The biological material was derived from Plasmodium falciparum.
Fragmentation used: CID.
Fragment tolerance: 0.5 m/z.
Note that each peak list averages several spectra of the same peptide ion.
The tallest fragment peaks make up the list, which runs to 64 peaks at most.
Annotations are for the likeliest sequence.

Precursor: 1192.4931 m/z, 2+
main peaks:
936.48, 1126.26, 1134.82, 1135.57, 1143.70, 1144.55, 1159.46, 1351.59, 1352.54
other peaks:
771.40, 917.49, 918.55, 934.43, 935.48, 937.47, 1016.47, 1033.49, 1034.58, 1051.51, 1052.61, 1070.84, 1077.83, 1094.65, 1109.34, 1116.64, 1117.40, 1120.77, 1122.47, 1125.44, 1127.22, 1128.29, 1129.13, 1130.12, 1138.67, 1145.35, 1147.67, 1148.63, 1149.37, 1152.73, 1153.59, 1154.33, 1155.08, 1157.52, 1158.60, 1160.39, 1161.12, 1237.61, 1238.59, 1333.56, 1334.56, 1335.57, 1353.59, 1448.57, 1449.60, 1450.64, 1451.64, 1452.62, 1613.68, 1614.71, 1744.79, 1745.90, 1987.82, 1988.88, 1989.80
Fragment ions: 936.48 y7, 1051.51 y8, 1237.61 y10, 1351.59 y11, 1450.64 y12, 1613.68 y13, 1744.79 y14, 1987.82 y16, 771.40 b6, 934.43 b7, 1333.56 b11, 1448.57 b12, 917.49 b7-NH3, 935.48 b8-H3PO4, 1016.47 b8-NH3, 1033.49 b8 or y8-H2O, 1143.70 precursor-H3PO4^2+, 1052.61 y8 iso1, 1238.59 y10 iso1, 1352.54 y11 iso1, 1449.60 b12 iso1, 1451.64 y12 iso1, 1614.71 y13 iso1, 1745.90 y14 iso1, 1988.88 y16 iso1
Peptide: KS(+79.97)TNEMYVNADDSYFYQTK (fair, 65%) / KST(+79.97)NEMYVNADDSYFYQTK (speculative, 30%)
Localization is not certain.